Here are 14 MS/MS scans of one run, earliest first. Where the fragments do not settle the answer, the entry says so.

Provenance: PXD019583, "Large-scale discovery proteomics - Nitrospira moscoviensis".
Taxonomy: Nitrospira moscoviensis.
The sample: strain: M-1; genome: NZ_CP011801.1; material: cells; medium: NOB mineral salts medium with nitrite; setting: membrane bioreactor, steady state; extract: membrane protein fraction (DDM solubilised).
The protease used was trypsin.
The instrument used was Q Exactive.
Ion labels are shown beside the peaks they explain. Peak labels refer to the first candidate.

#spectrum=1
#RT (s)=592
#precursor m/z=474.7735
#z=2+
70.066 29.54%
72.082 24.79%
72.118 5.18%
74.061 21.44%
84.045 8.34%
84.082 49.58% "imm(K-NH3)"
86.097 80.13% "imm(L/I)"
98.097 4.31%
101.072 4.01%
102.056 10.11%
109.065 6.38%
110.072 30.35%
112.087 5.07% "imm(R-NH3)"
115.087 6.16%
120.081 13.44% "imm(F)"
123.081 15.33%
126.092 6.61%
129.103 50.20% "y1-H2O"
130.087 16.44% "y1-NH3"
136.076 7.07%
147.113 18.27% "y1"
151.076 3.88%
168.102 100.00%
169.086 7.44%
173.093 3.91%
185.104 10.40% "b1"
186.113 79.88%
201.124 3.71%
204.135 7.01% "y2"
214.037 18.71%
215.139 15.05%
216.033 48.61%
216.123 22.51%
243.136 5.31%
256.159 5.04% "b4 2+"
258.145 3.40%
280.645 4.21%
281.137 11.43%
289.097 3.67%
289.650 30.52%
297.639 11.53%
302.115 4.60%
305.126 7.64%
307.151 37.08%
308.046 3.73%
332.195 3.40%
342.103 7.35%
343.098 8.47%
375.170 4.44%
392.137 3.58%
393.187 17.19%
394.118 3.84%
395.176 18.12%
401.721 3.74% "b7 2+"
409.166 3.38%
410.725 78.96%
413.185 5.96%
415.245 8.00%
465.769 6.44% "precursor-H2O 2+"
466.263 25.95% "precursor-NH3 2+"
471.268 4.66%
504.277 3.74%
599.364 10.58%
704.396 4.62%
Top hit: [Formyl]-RLGRFSGK
ID confidence: weak
Alternatives: none
Precursor neutral mass: 947.532 Da

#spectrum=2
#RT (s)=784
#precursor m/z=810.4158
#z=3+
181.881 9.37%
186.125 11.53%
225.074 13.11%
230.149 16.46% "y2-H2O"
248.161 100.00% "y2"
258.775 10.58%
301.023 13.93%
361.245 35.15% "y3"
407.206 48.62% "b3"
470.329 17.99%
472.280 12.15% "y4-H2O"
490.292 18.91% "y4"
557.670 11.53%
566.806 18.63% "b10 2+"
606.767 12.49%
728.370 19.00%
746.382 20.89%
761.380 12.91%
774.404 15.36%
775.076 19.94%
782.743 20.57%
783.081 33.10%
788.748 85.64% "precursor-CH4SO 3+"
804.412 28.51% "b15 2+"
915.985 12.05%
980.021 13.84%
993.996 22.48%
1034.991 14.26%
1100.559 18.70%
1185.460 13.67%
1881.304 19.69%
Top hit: SYRPTSAGRRGM[Oxidation]TAVTTEELTK selected as M+1
ID confidence: strong
Alternatives: none
Bonds covered: 6 of 21
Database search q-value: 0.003
Precursor neutral mass: 2428.226 Da (M+1 peak)

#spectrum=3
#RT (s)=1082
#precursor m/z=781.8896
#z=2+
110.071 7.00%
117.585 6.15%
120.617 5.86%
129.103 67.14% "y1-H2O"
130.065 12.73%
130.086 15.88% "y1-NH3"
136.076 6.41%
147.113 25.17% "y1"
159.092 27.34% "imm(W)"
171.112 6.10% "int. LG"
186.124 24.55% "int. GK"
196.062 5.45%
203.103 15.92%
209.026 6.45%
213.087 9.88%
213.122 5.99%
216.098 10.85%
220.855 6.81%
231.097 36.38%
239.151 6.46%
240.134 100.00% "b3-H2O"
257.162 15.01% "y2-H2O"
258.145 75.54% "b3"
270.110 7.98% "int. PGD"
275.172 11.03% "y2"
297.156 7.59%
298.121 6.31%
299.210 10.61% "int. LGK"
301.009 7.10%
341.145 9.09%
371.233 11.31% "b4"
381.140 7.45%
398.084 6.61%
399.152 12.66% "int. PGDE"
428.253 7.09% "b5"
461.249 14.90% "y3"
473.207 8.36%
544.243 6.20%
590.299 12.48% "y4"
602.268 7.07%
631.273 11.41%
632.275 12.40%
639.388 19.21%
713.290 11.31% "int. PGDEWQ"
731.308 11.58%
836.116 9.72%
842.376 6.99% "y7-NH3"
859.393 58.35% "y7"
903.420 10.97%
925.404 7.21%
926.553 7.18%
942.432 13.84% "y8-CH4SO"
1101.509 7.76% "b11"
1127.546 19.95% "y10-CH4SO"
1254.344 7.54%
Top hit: GSLLGKM[Oxidation]PGDEWQK selected as M+1
ID confidence: very strong
Alternatives: none
Bonds covered: 8 of 13
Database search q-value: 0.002
Precursor neutral mass: 1561.765 Da (M+1 peak)

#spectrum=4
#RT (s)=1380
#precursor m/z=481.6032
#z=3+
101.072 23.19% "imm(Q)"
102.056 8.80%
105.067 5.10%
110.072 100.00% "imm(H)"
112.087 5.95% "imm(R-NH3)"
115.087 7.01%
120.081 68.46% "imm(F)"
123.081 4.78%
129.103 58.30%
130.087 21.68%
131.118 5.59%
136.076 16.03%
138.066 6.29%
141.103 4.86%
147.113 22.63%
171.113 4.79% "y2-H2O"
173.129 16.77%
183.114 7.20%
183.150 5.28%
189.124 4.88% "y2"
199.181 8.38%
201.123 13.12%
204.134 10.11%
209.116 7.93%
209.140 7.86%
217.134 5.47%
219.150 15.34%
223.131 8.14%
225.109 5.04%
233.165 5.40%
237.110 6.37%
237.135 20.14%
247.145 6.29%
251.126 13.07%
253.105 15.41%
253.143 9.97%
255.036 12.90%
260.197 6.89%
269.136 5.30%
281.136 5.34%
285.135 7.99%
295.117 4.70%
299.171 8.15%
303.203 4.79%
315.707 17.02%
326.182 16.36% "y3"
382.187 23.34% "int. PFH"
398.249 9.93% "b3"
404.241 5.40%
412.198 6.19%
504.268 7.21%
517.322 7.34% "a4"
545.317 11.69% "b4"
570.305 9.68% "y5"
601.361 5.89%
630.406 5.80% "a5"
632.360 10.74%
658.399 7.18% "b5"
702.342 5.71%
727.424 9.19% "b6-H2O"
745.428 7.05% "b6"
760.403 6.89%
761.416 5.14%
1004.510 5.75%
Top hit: IQRFLSQPFHVA
ID confidence: strong
Alternatives: none
Bonds covered: 7 of 11
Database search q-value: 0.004
Precursor neutral mass: 1441.788 Da
Specificity: one end was not made by the enzyme

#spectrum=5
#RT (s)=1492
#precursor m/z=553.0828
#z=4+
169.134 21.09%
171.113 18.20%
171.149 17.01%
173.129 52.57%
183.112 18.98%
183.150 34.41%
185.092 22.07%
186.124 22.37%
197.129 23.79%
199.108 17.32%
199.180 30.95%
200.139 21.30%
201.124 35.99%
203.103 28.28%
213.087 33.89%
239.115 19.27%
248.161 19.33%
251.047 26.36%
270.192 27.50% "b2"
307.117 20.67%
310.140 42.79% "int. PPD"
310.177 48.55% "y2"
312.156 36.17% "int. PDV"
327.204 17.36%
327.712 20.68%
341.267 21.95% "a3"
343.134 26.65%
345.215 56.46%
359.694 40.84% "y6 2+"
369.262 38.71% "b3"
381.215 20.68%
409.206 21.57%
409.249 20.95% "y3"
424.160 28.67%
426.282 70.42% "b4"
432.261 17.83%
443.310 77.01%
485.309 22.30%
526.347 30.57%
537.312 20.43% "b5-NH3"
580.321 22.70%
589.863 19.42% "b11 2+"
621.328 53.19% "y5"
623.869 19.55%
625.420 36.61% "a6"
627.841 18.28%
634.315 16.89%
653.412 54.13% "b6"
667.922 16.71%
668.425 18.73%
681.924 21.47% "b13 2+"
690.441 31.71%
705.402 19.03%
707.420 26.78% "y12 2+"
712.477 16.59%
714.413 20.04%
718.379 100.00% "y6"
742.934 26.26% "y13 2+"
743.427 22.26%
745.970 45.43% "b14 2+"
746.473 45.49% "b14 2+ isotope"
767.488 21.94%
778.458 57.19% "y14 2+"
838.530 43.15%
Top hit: RLVGQVAANLRAIKPPDVYK selected as M+1
ID confidence: very strong
Alternatives: none
Bonds covered: 12 of 19
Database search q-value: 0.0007
Precursor neutral mass: 2208.302 Da (M+1 peak)

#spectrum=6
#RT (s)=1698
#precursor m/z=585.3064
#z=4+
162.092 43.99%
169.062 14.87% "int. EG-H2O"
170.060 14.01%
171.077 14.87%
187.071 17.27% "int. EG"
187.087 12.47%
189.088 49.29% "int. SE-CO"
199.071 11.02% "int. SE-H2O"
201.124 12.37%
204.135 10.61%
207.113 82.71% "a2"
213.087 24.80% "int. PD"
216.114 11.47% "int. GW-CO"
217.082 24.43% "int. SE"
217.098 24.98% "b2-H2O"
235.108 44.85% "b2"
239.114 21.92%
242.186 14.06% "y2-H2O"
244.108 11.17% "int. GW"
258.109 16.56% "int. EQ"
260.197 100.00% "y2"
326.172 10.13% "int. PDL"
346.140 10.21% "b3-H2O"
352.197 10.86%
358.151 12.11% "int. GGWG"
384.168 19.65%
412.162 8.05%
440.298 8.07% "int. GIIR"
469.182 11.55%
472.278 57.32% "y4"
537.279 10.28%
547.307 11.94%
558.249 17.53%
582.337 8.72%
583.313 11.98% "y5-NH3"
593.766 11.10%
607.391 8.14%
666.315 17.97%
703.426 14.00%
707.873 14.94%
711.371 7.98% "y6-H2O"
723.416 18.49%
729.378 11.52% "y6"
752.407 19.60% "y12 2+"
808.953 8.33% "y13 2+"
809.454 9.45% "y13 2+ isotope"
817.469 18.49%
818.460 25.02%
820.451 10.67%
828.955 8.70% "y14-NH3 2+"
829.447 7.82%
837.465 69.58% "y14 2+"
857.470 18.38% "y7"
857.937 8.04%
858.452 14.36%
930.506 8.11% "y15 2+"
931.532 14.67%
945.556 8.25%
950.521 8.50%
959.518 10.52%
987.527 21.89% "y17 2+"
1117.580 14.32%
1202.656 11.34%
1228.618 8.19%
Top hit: FSEGGWGIIRVYDKEQPDLK selected as M+1
ID confidence: very strong
Alternatives: none
Bonds covered: 10 of 19
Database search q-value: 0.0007
Precursor neutral mass: 2337.196 Da (M+1 peak)

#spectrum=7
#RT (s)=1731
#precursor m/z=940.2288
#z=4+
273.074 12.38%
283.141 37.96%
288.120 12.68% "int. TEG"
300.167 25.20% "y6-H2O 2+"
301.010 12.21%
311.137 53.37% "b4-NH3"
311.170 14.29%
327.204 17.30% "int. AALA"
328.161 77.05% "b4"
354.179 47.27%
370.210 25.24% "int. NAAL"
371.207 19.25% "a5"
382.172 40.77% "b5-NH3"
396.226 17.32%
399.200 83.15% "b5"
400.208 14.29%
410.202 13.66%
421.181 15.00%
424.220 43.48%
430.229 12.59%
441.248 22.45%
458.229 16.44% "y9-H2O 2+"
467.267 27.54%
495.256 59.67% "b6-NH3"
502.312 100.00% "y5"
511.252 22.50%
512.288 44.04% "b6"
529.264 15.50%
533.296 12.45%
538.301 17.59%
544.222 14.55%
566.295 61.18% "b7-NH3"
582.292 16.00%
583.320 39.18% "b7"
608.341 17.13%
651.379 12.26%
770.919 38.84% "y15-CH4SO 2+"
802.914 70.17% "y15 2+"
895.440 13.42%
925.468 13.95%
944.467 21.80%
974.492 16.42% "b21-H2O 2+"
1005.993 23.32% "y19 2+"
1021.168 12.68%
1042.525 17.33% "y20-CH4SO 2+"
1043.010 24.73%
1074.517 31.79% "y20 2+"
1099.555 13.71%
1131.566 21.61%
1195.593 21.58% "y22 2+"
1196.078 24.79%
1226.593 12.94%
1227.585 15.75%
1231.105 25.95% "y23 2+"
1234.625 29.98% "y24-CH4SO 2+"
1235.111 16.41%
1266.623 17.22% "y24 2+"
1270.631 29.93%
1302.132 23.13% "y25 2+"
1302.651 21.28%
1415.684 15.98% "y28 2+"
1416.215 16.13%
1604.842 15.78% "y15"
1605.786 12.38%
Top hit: AANAALALTEGGLAAAEIHGYADTRPVM[Oxidation]ANTTDAGRAK selected as M+2
ID confidence: strong
Alternatives: none
Bonds covered: 13 of 37
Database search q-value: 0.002
Precursor neutral mass: 3756.886 Da (M+2 peak)

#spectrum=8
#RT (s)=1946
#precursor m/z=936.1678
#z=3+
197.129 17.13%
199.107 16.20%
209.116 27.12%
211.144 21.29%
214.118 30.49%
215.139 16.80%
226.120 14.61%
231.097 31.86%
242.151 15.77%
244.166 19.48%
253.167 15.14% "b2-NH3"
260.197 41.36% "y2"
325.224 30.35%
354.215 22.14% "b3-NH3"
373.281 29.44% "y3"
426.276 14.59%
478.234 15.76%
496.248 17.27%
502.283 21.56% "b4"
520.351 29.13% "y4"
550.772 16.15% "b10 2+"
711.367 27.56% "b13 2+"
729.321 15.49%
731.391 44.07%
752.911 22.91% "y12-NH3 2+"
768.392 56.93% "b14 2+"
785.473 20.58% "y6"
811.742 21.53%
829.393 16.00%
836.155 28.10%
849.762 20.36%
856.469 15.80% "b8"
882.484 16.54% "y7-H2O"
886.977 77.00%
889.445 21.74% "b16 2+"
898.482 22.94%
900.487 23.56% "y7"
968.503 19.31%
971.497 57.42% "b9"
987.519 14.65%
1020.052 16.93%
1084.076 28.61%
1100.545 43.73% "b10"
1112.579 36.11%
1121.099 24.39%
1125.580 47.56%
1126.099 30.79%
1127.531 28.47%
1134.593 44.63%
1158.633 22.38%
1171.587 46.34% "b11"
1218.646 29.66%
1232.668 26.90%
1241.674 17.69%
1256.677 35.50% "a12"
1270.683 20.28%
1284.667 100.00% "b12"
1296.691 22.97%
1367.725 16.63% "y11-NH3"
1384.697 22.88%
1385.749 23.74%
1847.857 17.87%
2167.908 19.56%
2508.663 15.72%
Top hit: IRTMPGSLDEALHNLEKDHQFLLK selected as M+1
ID confidence: very strong
Alternatives: none
Bonds covered: 14 of 23
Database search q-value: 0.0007
Precursor neutral mass: 2805.482 Da (M+1 peak)

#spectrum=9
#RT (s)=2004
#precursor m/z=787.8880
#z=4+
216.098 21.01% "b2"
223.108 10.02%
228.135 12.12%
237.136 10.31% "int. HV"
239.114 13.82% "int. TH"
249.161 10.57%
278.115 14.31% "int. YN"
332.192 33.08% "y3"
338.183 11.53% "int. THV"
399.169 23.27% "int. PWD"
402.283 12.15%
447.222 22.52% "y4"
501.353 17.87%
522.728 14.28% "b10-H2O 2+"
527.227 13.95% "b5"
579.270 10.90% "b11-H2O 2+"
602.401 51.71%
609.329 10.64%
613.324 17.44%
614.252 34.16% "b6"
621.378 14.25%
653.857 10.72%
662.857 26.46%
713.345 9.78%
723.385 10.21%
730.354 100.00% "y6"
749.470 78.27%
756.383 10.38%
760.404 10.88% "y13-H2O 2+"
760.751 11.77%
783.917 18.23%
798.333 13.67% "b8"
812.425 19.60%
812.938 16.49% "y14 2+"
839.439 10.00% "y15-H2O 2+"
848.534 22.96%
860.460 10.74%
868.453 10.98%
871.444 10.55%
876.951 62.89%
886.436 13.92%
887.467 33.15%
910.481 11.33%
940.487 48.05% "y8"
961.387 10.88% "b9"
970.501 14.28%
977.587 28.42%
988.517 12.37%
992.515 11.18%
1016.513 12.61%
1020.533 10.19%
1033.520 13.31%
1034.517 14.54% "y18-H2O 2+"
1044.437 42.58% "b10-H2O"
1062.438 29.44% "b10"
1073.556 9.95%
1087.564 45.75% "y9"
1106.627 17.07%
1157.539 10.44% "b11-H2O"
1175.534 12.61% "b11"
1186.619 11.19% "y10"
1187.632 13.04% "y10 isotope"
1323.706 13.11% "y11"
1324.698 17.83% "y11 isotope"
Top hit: TNSSHSPSYTIYNASITHVFPLPWDGQK selected as M+1
ID confidence: strong
Alternatives: none
Bonds covered: 15 of 27
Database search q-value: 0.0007
Precursor neutral mass: 3147.523 Da (M+1 peak)

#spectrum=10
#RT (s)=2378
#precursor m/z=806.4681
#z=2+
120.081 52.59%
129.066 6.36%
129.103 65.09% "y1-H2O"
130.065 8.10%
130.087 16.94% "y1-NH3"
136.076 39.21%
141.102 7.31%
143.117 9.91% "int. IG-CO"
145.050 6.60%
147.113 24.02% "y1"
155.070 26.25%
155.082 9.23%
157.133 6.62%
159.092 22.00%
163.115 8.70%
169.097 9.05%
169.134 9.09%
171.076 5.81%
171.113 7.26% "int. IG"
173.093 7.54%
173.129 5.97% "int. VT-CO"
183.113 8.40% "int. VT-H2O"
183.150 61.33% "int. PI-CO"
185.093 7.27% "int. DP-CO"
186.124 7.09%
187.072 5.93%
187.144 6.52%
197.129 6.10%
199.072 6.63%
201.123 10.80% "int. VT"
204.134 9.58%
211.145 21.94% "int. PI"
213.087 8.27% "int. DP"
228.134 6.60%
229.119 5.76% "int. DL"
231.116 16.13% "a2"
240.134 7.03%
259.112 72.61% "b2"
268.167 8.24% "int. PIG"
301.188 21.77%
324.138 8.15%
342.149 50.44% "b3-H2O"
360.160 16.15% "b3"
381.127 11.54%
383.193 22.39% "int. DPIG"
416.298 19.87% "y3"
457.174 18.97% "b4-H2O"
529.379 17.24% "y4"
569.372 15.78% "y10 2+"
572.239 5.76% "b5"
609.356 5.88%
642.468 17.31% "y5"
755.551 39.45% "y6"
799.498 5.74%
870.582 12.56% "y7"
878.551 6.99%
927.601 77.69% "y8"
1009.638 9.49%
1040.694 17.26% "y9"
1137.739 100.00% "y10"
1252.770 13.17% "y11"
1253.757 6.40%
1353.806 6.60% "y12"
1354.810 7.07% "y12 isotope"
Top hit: [Formyl]-MVTDPIGDLLIRLK
ID confidence: strong
Alternatives: none
Bonds covered: 11 of 13
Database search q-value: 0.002
Precursor neutral mass: 1610.922 Da

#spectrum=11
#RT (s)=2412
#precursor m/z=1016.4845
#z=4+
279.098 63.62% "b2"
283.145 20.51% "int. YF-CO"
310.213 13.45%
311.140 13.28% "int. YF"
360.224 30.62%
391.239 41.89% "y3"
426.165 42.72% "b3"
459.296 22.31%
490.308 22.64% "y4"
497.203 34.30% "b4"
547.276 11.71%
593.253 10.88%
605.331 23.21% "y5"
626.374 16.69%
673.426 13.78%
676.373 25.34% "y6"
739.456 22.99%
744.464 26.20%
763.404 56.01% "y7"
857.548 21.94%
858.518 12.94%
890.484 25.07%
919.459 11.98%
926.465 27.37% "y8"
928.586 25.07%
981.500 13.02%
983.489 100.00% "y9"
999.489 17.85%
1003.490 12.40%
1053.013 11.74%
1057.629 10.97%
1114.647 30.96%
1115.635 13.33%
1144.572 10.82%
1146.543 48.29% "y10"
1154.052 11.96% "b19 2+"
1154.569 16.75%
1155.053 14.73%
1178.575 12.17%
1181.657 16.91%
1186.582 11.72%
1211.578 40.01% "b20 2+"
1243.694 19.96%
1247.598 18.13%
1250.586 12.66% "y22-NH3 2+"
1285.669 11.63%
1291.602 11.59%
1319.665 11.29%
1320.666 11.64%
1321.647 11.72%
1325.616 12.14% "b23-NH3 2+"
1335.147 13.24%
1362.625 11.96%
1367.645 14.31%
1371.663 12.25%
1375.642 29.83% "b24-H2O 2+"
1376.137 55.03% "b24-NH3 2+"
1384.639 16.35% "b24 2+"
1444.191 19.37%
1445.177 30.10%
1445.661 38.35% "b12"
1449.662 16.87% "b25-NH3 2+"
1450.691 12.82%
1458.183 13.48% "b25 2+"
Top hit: DYFAMVYANRVDVYAQRMLDASSTFYGYSADVMLK selected as M+2
ID confidence: strong
Alternatives: none
Bonds covered: 15 of 34
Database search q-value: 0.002
Precursor neutral mass: 4061.909 Da (M+2 peak)

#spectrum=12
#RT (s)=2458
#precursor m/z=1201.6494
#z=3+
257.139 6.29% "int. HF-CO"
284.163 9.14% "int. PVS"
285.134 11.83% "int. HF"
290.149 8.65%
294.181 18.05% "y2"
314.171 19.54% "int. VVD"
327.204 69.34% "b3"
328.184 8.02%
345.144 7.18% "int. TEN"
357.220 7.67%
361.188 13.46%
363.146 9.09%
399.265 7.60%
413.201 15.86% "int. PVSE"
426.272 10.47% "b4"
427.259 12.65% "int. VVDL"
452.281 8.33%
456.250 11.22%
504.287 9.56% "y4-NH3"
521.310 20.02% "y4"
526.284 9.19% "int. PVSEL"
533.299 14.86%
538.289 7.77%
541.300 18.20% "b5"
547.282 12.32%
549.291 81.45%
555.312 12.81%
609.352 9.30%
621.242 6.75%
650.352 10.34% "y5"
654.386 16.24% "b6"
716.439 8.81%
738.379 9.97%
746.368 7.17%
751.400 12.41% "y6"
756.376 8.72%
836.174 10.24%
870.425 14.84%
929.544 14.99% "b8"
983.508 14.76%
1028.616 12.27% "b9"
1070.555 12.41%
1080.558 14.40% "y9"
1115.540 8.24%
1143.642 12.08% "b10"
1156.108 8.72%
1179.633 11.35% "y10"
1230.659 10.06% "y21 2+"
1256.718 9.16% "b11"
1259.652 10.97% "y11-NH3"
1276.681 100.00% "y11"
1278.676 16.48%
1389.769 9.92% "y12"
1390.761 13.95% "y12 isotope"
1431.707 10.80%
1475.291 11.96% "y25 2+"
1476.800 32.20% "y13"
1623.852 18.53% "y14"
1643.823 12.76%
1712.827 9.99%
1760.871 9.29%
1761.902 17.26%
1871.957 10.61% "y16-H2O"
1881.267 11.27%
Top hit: VQVVDLKFVDLIGTWQ[Deamidated]HFSIPVSELTENLFK
ID confidence: weak
Alternatives: VQVVDLKFVDLIGTWQHFSIPVSELTENLFK selected as M+1 - very weak
The 1 Da shift has two readings: isotope or deamidation.
Precursor neutral mass: 3601.926 Da

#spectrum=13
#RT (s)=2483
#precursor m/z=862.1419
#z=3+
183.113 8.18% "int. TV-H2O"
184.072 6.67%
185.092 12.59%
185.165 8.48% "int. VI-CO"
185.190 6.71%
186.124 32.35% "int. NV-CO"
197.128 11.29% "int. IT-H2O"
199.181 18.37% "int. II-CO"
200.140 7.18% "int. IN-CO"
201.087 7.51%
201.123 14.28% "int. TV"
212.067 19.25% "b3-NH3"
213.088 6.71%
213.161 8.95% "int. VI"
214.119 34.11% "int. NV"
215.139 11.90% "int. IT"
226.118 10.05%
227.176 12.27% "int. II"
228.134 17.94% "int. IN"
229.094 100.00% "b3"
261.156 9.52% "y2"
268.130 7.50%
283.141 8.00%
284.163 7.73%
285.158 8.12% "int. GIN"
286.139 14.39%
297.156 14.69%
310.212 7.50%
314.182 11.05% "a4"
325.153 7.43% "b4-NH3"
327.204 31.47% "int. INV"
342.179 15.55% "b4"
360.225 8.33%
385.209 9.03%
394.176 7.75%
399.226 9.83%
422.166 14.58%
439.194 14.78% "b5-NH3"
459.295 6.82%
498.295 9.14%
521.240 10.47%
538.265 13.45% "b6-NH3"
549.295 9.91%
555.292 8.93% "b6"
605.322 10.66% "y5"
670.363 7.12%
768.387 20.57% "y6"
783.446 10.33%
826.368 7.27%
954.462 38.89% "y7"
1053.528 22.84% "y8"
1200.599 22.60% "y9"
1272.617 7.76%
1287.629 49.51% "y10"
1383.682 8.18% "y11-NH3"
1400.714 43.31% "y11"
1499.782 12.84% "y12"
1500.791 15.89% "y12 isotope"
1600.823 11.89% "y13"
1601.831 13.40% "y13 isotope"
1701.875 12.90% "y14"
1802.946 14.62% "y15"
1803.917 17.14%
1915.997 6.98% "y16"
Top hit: NGGINVIITTTVLSFVWYMRGNK selected as M+1
ID confidence: strong
Alternatives: none
Bonds covered: 16 of 22
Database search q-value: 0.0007
Precursor neutral mass: 2583.404 Da (M+1 peak)

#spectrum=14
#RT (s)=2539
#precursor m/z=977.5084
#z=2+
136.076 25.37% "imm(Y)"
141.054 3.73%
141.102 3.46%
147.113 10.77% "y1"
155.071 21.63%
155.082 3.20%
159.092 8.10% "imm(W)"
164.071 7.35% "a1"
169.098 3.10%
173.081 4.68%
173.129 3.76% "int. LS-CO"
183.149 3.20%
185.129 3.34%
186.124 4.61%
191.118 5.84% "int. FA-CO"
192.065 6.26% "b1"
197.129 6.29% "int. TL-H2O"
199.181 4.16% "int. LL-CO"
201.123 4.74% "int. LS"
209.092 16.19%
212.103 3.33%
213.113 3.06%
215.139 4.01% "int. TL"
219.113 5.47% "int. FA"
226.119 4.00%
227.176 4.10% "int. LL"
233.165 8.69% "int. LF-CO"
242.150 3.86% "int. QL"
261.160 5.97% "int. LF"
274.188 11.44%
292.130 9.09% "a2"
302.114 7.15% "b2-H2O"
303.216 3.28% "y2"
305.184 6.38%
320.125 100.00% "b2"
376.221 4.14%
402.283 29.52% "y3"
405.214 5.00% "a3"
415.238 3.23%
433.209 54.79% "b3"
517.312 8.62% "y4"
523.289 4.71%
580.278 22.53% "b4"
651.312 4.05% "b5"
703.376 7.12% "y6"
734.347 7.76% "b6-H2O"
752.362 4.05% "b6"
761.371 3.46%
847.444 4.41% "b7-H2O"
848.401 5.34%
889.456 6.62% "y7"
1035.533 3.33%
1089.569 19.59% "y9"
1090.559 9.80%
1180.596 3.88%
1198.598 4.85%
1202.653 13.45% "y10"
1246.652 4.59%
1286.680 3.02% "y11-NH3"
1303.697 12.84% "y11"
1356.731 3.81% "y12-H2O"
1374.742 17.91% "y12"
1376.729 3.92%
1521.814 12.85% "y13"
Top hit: [Formyl]-YQLFATLLSWADDVRK
ID confidence: strong
Alternatives: none
Bonds covered: 13 of 15
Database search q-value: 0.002
Precursor neutral mass: 1953.002 Da